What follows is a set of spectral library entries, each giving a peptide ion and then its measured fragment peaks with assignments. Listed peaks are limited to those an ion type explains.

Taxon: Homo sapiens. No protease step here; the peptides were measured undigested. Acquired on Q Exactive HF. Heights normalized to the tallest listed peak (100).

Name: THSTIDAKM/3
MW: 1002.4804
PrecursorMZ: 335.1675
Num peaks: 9
84.081 36 immonium K-NH3
86.097 100 immonium L/I
239.114 25 b_2
278.153 9 y_2
326.146 4 b_3
349.191 6 y_3
409.183 21 b_4-H2O
427.192 16 b_4
464.218 17 y_4
Certainty: confident, 99%